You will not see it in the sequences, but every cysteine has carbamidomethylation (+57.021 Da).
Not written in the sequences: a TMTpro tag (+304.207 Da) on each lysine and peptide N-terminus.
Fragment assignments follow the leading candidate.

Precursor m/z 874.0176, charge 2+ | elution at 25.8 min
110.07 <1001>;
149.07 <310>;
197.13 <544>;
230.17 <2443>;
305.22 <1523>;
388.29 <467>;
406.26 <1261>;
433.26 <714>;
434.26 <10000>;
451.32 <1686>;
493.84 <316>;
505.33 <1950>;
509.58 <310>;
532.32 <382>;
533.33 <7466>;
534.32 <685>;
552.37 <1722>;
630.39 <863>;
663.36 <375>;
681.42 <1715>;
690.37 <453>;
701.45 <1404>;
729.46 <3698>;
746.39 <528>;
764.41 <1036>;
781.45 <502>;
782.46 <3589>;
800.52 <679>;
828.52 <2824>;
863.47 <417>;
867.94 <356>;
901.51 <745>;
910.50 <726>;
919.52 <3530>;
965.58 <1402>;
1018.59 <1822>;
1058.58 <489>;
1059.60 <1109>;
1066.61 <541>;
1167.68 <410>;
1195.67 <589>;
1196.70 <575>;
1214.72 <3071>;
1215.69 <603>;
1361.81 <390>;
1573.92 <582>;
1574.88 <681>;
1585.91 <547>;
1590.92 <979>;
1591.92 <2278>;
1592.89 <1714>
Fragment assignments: y1 at 451.32; y2 at 552.37; y3 at 681.42; y4 at 782.46; y5 at 919.52; y6 at 1018.59; y8 at 1214.72; b1 at 434.26; b2 at 533.33; b3 at 630.39; b4 at 729.46; b5 at 828.52; b6 at 965.58; b8 at 1195.67; y5-H2O at 901.51; y8-H2O at 1196.70; a1 at 406.26; a2 at 505.33; a4 at 701.45; a5 at 800.52; a8 at 1167.68; internal VP at 197.13; internal PVVH at 433.26; imm. H at 110.07; tag ion at 305.22
Match: EVPVVHTETK
Assignment confidence: 99%
Modifications: only the fixed ones; Chemical formula: C66[13C]14H133N15[15N]4O23; Calculated mass: 1746.0173 Da; Precursor error: +1.9 ppm; Share of listed intensity explained: 74%; Bond coverage: 9 of 9; Protein: Band 4.1-like protein 3 (Epb41l3, Q9WV92); Residues: 816-825; Neutral mass: 1746.021 Da; Order not fixed by the main ion series: none

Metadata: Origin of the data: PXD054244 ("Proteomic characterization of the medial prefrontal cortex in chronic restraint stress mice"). organism=Mus musculus. Experimental condition: material: medial prefrontal cortex. The protein sample was treated with trypsin for digestion. MS used: Orbitrap Fusion Lumos.